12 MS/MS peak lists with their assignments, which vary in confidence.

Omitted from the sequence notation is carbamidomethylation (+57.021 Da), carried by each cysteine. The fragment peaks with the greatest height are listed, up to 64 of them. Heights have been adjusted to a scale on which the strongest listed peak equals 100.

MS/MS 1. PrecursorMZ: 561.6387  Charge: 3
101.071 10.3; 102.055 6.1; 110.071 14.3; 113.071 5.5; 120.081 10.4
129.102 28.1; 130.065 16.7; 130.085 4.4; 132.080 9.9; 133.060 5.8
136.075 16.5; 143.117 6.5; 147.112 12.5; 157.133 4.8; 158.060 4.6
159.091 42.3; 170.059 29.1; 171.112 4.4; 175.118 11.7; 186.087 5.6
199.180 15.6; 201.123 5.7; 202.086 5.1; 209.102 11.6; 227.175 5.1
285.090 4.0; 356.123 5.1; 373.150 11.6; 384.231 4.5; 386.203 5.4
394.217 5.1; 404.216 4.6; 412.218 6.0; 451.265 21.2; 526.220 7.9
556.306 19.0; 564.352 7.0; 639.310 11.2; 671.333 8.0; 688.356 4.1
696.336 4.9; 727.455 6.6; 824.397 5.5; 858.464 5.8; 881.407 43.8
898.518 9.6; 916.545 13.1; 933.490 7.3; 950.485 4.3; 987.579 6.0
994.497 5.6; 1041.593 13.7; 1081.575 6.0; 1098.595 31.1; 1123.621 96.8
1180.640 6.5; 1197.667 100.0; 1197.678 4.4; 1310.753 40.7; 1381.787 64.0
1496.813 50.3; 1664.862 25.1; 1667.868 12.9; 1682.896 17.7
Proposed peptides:
#1 WDAIVAEVKDRQPR, probability 99%
Modifications: none; Elemental formula: C74H119N23O22; Precursor error: +2.5 ppm; Matched intensity: 41%; Bonds covered: 7 of 13; Protein match: Utrophin (UTRN, P46939); Observed mass: 1681.894 Da
Peaks accounted for:
101.071: immonium Q
102.055: immonium E
159.091: immonium W
175.118: y1
373.150: b3
898.518: y7
1081.575: y9-NH3
1098.595: y9
1180.640: y10-NH3
1197.667: y10
1310.753: y11
1381.787: y12
1496.813: y13
1682.896: prec

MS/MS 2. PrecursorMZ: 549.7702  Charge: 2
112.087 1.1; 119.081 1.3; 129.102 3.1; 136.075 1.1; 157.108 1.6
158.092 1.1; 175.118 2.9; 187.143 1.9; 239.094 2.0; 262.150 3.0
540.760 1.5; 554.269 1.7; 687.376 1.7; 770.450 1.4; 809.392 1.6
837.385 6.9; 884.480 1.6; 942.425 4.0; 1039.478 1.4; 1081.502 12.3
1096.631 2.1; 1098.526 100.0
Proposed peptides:
#1 RYFSPGESR, probability 90%
Modifications: none; Elemental formula: C48H71N15O15; Precursor error: +0.4 ppm; Matched intensity: 81%; Bonds covered: 4 of 8; Protein match: Supervillin (SVIL, O95425); Observed mass: 1097.526 Da
Peaks accounted for:
112.087: immonium R-NH3
136.075: immonium Y
157.108: y1-H2O
158.092: y1-NH3
175.118: y1
262.150: y2
540.760: prec-H2O²⁺
554.269: b4
809.392: a7
837.385: b7
942.425: y8
1098.526: prec

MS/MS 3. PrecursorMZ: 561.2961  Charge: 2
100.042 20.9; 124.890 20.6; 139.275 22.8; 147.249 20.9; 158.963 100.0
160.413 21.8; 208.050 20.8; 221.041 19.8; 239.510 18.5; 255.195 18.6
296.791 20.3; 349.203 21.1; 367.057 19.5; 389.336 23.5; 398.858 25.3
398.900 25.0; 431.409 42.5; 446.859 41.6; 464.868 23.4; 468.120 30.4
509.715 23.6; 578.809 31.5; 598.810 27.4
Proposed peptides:
#1 RM(+15.99)RAQNTTK, probability 60%
Observed mass: 1120.578 Da
Peaks accounted for:
349.203: y3

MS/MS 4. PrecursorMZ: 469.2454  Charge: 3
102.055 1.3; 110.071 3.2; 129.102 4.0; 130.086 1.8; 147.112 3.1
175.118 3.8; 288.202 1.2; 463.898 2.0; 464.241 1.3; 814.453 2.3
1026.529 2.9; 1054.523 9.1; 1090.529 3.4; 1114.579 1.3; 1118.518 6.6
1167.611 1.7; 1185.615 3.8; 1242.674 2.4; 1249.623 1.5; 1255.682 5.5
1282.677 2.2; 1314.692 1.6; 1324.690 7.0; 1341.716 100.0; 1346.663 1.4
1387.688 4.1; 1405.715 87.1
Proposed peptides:
#1 RATVEREM(+15.99)ELR, probability 90%
Modifications: oxidation on M8; Elemental formula: C56H100N20O20S; Precursor error: +0.0 ppm; Matched intensity: 46%; Bonds covered: 3 of 10; Observed mass: 1404.714 Da
Peaks accounted for:
102.055: immonium E
175.118: y1
288.202: y2
1054.523: b9-CH4SO
1090.529: a9
1114.579: y9-CH4SO
1118.518: b9
1167.611: b10-CH4SO
1185.615: y10-CH4SO
1249.623: y10
1405.715: prec

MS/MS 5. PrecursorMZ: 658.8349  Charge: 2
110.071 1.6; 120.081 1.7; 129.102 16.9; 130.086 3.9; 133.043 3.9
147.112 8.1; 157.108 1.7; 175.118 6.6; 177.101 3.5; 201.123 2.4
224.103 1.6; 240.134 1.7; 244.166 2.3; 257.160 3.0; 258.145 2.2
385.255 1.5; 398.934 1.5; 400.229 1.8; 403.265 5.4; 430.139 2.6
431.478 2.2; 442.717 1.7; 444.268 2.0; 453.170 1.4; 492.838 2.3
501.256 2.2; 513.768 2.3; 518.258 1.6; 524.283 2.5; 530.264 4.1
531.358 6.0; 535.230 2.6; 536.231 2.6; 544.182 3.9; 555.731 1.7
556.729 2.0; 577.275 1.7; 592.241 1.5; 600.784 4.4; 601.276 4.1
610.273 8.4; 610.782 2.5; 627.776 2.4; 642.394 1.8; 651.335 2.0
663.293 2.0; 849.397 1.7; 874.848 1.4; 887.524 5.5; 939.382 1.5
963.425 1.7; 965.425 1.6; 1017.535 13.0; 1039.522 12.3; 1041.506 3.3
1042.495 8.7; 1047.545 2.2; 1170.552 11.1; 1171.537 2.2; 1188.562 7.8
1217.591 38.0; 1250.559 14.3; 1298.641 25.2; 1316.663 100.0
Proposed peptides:
#1 (-17.03)-QSACNLEKKQK, probability 99%
Modifications: cyclisation to pyroglutamate on the N-terminus; Elemental formula: C54H93N17O19S; Precursor error: -0.1 ppm; Matched intensity: 49%; Bonds covered: 7 of 10; Protein match: Myosin-9 (MYH9, P35579); Observed mass: 1315.655 Da
Peaks accounted for:
129.102: y1-H2O
130.086: y1-NH3
133.043: immonium C(cam)
147.112: y1
257.160: y2-H2O
258.145: y2-NH3
385.255: y3-H2O
403.265: y3
430.139: b4
444.268: y7²⁺
524.283: y8²⁺
531.358: y4
544.182: b5
577.275: b10-NH3²⁺
642.394: y5-H2O
887.524: y7
1042.495: b9
1047.545: y8
1170.552: b10
1316.663: prec

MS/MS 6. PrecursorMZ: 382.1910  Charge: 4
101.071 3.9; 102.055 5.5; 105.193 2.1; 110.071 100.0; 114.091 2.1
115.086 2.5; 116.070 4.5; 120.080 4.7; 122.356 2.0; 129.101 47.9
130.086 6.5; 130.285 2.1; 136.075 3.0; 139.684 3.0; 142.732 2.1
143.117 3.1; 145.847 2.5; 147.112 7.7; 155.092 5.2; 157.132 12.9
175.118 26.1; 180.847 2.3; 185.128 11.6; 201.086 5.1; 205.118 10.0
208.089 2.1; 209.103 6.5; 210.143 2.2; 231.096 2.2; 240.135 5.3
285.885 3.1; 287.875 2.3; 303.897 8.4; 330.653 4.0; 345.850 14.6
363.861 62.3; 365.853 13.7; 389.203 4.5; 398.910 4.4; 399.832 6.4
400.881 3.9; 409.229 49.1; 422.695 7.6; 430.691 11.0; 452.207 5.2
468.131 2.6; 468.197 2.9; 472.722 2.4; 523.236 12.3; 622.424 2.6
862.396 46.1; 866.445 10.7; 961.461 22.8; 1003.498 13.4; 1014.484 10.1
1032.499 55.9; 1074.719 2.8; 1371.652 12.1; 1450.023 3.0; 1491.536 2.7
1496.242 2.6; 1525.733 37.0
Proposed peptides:
#1 HQWAHAEEKPHR, probability 99%
Modifications: none; Elemental formula: C67H96N24O18; Precursor error: +0.9 ppm; Matched intensity: 41%; Bonds covered: 6 of 11; Protein match: Zinc finger protein 316 (ZNF316, A6NFI3); Observed mass: 1524.735 Da
Peaks accounted for:
101.071: immonium Q
102.055: immonium E
110.071: immonium H
175.118: y1
205.118: y3²⁺
330.653: b5²⁺
389.203: y6-H2O²⁺
409.229: y3
430.691: b7²⁺
452.207: b3
523.236: b4
866.445: y7
1003.498: y8
1371.652: y11-NH3
1525.733: prec

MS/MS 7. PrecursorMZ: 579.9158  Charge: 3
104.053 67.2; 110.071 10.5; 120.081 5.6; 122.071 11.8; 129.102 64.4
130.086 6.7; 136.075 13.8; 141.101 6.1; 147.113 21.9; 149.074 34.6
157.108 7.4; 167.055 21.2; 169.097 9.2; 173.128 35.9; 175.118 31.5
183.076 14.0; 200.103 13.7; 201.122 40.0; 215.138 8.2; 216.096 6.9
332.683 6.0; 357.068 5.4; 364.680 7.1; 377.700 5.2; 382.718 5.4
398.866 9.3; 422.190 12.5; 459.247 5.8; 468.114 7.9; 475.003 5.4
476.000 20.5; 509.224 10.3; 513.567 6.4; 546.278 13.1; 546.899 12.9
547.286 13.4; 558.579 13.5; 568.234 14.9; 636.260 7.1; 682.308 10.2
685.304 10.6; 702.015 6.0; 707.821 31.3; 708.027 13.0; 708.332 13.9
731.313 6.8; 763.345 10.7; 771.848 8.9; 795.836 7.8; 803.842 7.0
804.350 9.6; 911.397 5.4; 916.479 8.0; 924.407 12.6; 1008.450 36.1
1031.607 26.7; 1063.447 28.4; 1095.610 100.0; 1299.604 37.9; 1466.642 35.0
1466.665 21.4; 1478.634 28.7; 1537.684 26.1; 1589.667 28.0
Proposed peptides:
#1 MQDYNKDDM(+15.99)SYRR, probability 99%
Modifications: oxidation on M9; Elemental formula: C70H108N22O26S2; Precursor error: +0.5 ppm; Matched intensity: 25%; Bonds covered: 6 of 12; Protein match: LIM domain only protein 7 (LMO7, Q8WWI1); Observed mass: 1736.726 Da
Peaks accounted for:
104.053: immonium M
136.075: immonium Y
157.108: y1-H2O
175.118: y1
364.680: y5²⁺
422.190: y6²⁺
558.579: prec-CH4SO³⁺
682.308: y10²⁺
731.313: y11-NH3²⁺
771.848: y12-CH4SO²⁺
803.842: y12²⁺
804.350: y12²⁺+i
1299.604: y10-CH4SO
1478.634: y11
1589.667: y12-NH3

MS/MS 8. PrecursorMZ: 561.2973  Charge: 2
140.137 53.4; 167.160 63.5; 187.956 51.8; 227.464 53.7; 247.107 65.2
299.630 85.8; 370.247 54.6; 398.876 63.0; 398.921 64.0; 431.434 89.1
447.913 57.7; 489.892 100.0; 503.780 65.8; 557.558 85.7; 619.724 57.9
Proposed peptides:
#1 LQKEAEFEK, probability 60%
Observed mass: 1120.580 Da
Peaks accounted for:
370.247: b3

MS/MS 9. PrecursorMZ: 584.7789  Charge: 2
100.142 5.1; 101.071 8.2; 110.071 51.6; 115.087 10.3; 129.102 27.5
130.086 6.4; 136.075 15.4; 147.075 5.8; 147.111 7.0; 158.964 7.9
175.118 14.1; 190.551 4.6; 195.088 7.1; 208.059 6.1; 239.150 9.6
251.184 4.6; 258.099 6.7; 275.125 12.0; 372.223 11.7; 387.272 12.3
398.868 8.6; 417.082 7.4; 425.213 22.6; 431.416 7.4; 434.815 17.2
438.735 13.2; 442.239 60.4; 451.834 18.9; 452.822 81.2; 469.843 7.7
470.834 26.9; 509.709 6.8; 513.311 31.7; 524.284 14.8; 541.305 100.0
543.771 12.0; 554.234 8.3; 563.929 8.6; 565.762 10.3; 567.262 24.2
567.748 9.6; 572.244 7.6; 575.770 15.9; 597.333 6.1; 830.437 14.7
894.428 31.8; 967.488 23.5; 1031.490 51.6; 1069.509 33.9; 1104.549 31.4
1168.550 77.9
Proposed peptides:
#1 HHGTM(+15.99)SDVLR, probability 90%
Modifications: oxidation on M5; Elemental formula: C47H77N17O16S; Precursor error: -1.9 ppm; Matched intensity: 30%; Bonds covered: 4 of 9; Protein match: Piezo-type mechanosensitive ion channel component 1 (PIEZO1, Q92508); Observed mass: 1167.543 Da
Peaks accounted for:
110.071: immonium H
175.118: y1
275.125: b2
387.272: y3
575.770: prec-H2O²⁺
830.437: y8-CH4SO
894.428: y8
967.488: y9-CH4SO
1031.490: y9
1168.550: prec

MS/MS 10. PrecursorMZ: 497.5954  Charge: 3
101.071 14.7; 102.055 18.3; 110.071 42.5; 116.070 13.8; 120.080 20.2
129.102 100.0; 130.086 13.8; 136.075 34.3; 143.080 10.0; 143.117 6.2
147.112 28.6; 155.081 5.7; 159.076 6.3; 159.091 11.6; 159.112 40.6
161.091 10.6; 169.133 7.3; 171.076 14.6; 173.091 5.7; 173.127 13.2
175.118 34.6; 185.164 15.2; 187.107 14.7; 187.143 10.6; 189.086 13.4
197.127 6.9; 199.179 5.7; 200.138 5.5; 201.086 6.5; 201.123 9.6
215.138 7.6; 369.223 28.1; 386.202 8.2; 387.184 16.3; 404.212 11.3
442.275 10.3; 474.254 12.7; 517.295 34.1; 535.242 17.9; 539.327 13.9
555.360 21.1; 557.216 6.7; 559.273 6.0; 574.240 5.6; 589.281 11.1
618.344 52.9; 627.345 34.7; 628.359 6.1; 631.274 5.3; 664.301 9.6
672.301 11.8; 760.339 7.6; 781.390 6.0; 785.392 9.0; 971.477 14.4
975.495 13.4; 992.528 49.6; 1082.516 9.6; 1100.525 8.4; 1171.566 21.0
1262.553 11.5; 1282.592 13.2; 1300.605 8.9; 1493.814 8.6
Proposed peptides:
#1 SVKEDSNLTLQEK, probability 99%
Modifications: none; Elemental formula: C62H107N17O25; Precursor error: +1.3 ppm; Matched intensity: 35%; Bonds covered: 7 of 12; Protein match: Ras GTPase-activating-like protein IQGAP1 (IQGAP1, P46940); Observed mass: 1489.764 Da
Peaks accounted for:
101.071: immonium Q
102.055: immonium E
129.102: y1-H2O
130.086: y1-NH3
147.112: y1
159.112: a2
187.107: b2
386.202: y3-H2O
387.184: y3-NH3
404.212: y3
517.295: y4
559.273: b5
618.344: y5
760.339: b7

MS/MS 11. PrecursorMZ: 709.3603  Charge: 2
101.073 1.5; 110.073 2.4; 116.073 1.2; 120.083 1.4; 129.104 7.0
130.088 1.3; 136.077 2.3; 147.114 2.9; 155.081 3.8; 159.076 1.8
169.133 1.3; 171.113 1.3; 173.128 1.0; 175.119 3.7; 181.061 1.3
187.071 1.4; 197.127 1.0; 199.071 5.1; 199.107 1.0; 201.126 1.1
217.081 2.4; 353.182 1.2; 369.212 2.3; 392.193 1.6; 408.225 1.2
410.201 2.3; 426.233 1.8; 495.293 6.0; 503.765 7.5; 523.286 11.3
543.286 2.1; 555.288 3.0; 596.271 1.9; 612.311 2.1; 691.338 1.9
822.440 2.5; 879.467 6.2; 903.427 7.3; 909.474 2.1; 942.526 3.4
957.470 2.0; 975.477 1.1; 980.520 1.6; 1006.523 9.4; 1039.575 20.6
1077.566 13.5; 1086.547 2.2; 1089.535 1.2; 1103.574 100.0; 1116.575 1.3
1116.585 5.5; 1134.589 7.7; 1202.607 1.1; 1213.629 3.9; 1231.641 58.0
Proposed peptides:
#1 GEPGPTGLPGPPGER, probability 99%
Modifications: none; Elemental formula: C61H96N18O21; Precursor error: +4.4 ppm; Matched intensity: 37%; Bonds covered: 9 of 14; Protein match: Collagen alpha-1(I) chain (COL1A1, P02452); Observed mass: 1416.706 Da
Peaks accounted for:
159.076: a2
175.119: y1
187.071: b2
353.182: PGPT internal
369.212: PTGL internal
410.201: PGPTG internal
523.286: PGPTGL internal
555.288: y5
596.271: b7
612.311: y6
691.338: b8-H2O
822.440: y8
879.467: y9
980.520: y10
1077.566: y11
1116.575: y12-H2O
1134.589: y12
1213.629: y13-H2O
1231.641: y13

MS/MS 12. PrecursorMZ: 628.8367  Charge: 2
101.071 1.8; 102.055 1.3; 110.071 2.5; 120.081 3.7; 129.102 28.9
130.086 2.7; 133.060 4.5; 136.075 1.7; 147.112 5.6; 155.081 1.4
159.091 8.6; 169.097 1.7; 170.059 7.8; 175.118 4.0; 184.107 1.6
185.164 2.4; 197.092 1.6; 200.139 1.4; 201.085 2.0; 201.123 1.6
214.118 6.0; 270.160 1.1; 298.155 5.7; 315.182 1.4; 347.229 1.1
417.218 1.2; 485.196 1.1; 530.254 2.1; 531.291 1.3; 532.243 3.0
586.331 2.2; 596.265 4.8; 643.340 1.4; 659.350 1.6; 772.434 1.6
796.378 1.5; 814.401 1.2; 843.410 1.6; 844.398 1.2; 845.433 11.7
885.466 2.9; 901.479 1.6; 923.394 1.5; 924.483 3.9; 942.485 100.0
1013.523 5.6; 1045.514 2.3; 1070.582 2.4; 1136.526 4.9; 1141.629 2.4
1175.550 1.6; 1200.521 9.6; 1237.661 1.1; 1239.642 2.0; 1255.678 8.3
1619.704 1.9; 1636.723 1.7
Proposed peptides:
#1 WKPPQGTDSIK, probability 99%
Modifications: none; Elemental formula: C57H89N15O17; Precursor error: +2.2 ppm; Matched intensity: 61%; Bonds covered: 5 of 10; Protein match: Poly(U)-binding-splicing factor PUF60 (PUF60, Q9UHX1); Observed mass: 1255.659 Da
Peaks accounted for:
101.071: immonium Q
129.102: y1-H2O
130.086: y1-NH3
147.112: y1
159.091: immonium W
201.123: SI internal
298.155: b2-NH3
315.182: b2
347.229: y3
596.265: PPQGTD internal
845.433: y8
924.483: y9-H2O
942.485: y9
1070.582: y10

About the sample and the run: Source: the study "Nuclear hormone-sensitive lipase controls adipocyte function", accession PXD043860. This sample is of Homo sapiens origin. Digestion protease: trypsin. The instrument used was Q Exactive. These are deconvoluted peaks, so an ion of higher charge, the precursor included, can appear at its 1+ m/z.